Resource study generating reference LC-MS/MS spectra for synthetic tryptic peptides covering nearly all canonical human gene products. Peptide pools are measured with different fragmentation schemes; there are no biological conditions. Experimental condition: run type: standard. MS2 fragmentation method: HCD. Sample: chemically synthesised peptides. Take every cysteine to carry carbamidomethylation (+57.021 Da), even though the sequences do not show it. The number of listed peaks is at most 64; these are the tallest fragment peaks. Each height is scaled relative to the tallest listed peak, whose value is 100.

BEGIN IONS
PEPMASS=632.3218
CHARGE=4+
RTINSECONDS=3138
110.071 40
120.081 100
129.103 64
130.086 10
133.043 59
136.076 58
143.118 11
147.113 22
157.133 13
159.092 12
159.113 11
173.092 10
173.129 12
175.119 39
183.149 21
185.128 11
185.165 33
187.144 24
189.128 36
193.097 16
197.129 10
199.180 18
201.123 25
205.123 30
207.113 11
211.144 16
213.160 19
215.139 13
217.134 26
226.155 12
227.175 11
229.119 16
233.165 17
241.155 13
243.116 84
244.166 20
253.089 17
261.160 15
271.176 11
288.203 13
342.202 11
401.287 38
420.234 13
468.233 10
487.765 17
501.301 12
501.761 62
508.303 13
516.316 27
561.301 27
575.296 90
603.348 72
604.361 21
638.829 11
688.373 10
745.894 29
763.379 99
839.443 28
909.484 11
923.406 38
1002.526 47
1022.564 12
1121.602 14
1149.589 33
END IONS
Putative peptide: TLHRAPYYFLLDLCCSDILR [99%]
Formula: C114H176N30O31S2 | Theoretical neutral mass: 2525.2559 Da | Error: +0.9 ppm | Cleavages seen: 14 of 19 | Observed mass: 2525.258 Da | Residues whose order the peaks leave open: T1-L2, H3-R4, A5-Y7
Peak labels: 175.12 (y1), 288.20 (y2), 401.29 (y3), 516.32 (y4), 603.35 (y5), 763.38 (y6), 923.41 (y7), 215.14 (b2), 508.30 (b4), 839.44 (b7), 420.23 (b7++), 1002.53 (b8), 501.76 (b8++), 1149.59 (b9), 575.30 (b9++), 688.37 (b11++), 745.89 (b12++), 271.18 (y2-NH3), 197.13 (b2-H2O), 187.14 (a2), 199.18 (int LL-CO), 201.12 (int LD-CO), 227.18 (int LL), 229.12 (int LD), 233.17 (int FL-CO), 261.16 (int FL), 342.20 (int LLD), 110.07 (immonium H), 120.08 (immonium F), 133.04 (immonium C(cam)), 136.08 (immonium Y)